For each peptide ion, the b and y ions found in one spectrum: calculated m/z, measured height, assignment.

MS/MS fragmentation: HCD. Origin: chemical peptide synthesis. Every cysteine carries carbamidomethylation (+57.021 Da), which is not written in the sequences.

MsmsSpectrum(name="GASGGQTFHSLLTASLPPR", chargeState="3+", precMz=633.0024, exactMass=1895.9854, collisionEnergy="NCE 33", data=[
    (129.066, 41, "b2"),
    (175.119, 98, "y1"),
    (185.116, 8, "y3++"),
    (216.098, 11, "b3"),
    (369.224, 98, "y3"),
    (482.309, 28, "y4"),
    (569.341, 100, "y5"),
    (596.346, 8, "y11++"),
    (629.315, 10, "b13++"),
    (640.378, 59, "y6"),
    (741.425, 83, "y7"),
    (812.944, 19, "y15++"),
    (841.455, 25, "y16++"),
    (854.509, 39, "y8"),
    (884.971, 60, "y17++"),
    (930.406, 10, "b10"),
    (967.594, 19, "y9"),
    (1043.490, 19, "b11"),
    (1054.625, 51, "y10"),
    (1156.575, 10, "b12"),
    (1191.684, 12, "y11")
])

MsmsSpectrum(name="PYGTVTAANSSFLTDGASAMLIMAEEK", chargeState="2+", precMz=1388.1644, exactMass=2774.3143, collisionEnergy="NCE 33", data=[
    (147.113, 13, "y1"),
    (261.123, 43, "b2"),
    (276.155, 27, "y2"),
    (318.145, 56, "b3"),
    (405.198, 13, "y3"),
    (419.193, 57, "b4"),
    (476.235, 53, "y4"),
    (518.261, 27, "b5"),
    (607.276, 100, "y5"),
    (619.309, 23, "b6"),
    (690.346, 22, "b7"),
    (720.360, 52, "y6"),
    (761.383, 24, "b8"),
    (833.444, 32, "y7"),
    (875.426, 15, "b9"),
    (962.458, 10, "b10"),
    (964.484, 28, "y8"),
    (1035.521, 21, "y9"),
    (1049.490, 4, "b11"),
    (1122.553, 38, "y10"),
    (1193.590, 8, "y11"),
    (1196.558, 7, "b12"),
    (1250.612, 60, "y12"),
    (1309.642, 11, "b13"),
    (1365.639, 24, "y13"),
    (1466.687, 37, "y14"),
    (1525.717, 10, "b15"),
    (1579.771, 25, "y15"),
    (1726.839, 13, "y16"),
    (1813.871, 13, "y17"),
    (1900.903, 12, "y18")
])

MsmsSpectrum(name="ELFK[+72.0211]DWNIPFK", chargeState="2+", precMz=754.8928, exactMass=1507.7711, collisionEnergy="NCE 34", data=[
    (147.113, 37, "y1"),
    (243.134, 30, "b2"),
    (294.181, 22, "y2"),
    (391.234, 100, "y3"),
    (618.361, 6, "y5"),
    (804.440, 11, "y6"),
    (919.467, 37, "y7"),
    (1119.583, 21, "y8")
])

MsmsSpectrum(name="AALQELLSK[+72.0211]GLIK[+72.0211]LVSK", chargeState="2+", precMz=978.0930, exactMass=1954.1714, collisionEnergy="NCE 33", data=[
    (143.081, 11, "b2"),
    (147.113, 15, "y1"),
    (234.145, 66, "y2"),
    (256.166, 30, "b3"),
    (333.213, 40, "y3"),
    (384.224, 16, "b4"),
    (446.297, 47, "y4"),
    (513.267, 48, "b5"),
    (626.351, 34, "b6"),
    (646.413, 74, "y5"),
    (665.421, 2, "y11++"),
    (739.435, 12, "b7"),
    (759.497, 28, "y6"),
    (826.467, 5, "b8"),
    (872.582, 13, "y7"),
    (929.603, 95, "y8"),
    (1026.583, 3, "b9"),
    (1083.604, 7, "b10"),
    (1129.719, 40, "y9"),
    (1196.688, 2, "b11"),
    (1216.751, 100, "y10"),
    (1329.835, 59, "y11"),
    (1442.919, 32, "y12"),
    (1571.962, 20, "y13"),
    (1700.020, 2, "y14")
])

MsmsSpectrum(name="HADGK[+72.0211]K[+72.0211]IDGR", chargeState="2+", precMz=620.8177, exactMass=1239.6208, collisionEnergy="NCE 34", data=[
    (175.119, 65, "y1"),
    (209.103, 70, "b2"),
    (232.140, 79, "y2"),
    (324.130, 13, "b3"),
    (347.167, 12, "y3"),
    (581.268, 25, "b5"),
    (660.367, 15, "y5"),
    (781.384, 11, "b6"),
    (917.505, 57, "y7"),
    (1009.495, 13, "b8"),
    (1032.532, 100, "y8"),
    (1103.569, 71, "y9")
])

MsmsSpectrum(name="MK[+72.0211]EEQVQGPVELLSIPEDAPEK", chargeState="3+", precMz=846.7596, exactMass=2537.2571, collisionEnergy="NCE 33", data=[
    (147.113, 32, "y1"),
    (373.208, 39, "y3"),
    (444.245, 20, "y4"),
    (461.206, 12, "b3"),
    (785.368, 100, "y7"),
    (817.376, 27, "b6"),
    (898.452, 12, "y8"),
    (945.435, 28, "b7"),
    (985.484, 27, "y9"),
    (1002.456, 15, "b8"),
    (1098.568, 20, "y10")
])

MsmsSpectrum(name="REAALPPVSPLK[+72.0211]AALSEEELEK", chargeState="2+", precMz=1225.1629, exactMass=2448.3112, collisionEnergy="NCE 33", data=[
    (147.113, 21, "y1"),
    (276.155, 18, "y2"),
    (286.151, 6, "b2"),
    (389.239, 15, "y3"),
    (428.225, 14, "b4"),
    (518.282, 16, "y4"),
    (541.309, 100, "b5"),
    (647.325, 12, "y5"),
    (701.906, 7, "b13++"),
    (737.425, 9, "b14++"),
    (776.367, 7, "y6"),
    (834.483, 23, "b8"),
    (863.399, 17, "y7"),
    (921.515, 25, "b9"),
    (976.483, 8, "y8"),
    (1047.520, 9, "y9"),
    (1131.652, 10, "b11"),
    (1331.768, 8, "b12"),
    (1473.842, 10, "b14"),
    (1528.810, 8, "y13"),
    (1586.927, 7, "b15")
])

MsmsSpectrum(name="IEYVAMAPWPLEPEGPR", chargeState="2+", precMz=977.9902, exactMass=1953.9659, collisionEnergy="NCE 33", data=[
    (175.119, 63, "y1"),
    (243.134, 44, "b2"),
    (406.197, 11, "b3"),
    (555.289, 32, "y5"),
    (576.303, 11, "b5"),
    (894.468, 21, "y8"),
    (1177.600, 100, "y10"),
    (1248.637, 26, "y11"),
    (1379.678, 16, "y12"),
    (1450.715, 16, "y13")
])

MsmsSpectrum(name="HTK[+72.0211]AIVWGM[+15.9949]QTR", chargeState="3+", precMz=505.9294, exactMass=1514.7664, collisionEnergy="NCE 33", data=[
    (175.119, 15, "y1"),
    (220.119, 17, "b3++"),
    (239.114, 16, "b2"),
    (255.637, 14, "b4++"),
    (276.134, 2, "y4++"),
    (276.167, 8, "y2"),
    (312.179, 5, "b5++"),
    (397.684, 9, "y6++"),
    (404.225, 20, "y3"),
    (439.230, 26, "b3"),
    (454.753, 4, "b7++"),
    (510.267, 100, "b4"),
    (551.261, 15, "y4"),
    (608.282, 85, "y5"),
    (623.351, 91, "b5"),
    (722.420, 40, "b6"),
    (794.361, 69, "y6"),
    (893.430, 8, "y7")
])

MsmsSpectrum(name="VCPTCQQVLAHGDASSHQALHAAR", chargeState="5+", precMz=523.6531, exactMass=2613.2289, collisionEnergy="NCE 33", data=[
    (175.119, 33, "y1"),
    (227.630, 11, "y4++"),
    (246.156, 11, "y2"),
    (260.106, 94, "b2"),
    (284.172, 4, "y5++"),
    (301.835, 2, "y8+++"),
    (317.193, 31, "y3"),
    (319.690, 5, "y6++"),
    (330.846, 2, "y9+++"),
    (383.535, 3, "y11+++"),
    (383.720, 12, "y7++"),
    (440.885, 4, "y13+++"),
    (452.249, 29, "y8++"),
    (454.252, 54, "y4"),
    (458.207, 11, "b4"),
    (486.571, 87, "y14+++"),
    (495.765, 9, "y9++"),
    (510.250, 29, "y15+++"),
    (539.281, 6, "y10++"),
    (547.945, 34, "y16+++"),
    (567.336, 45, "y5"),
    (574.800, 29, "y11++"),
    (580.968, 30, "y17+++"),
    (618.237, 7, "b5"),
    (623.654, 4, "y18+++"),
    (632.313, 10, "y12++"),
    (638.373, 89, "y6"),
    (660.824, 100, "y13++"),
    (666.340, 7, "y19+++"),
    (719.684, 18, "y20+++"),
    (729.353, 80, "y14++"),
    (746.296, 5, "b6"),
    (753.366, 16, "y21+++"),
    (764.872, 50, "y15++"),
    (766.432, 60, "y7"),
    (870.948, 14, "y17++"),
    (874.355, 5, "b7"),
    (903.491, 7, "y8"),
    (934.977, 7, "y18++"),
    (999.007, 5, "y19++"),
    (1077.555, 10, "y10"),
    (1148.592, 7, "y11"),
    (1263.619, 4, "y12"),
    (1320.640, 12, "y13")
])

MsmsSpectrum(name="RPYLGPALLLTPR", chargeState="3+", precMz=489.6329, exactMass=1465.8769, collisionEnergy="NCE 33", data=[
    (175.119, 59, "y1"),
    (272.172, 26, "y2"),
    (373.219, 34, "y3"),
    (378.214, 16, "b7++"),
    (486.303, 100, "y4"),
    (587.330, 65, "b5"),
    (599.388, 70, "y5"),
    (712.472, 19, "y6"),
    (755.420, 64, "b7"),
    (868.504, 42, "b8")
])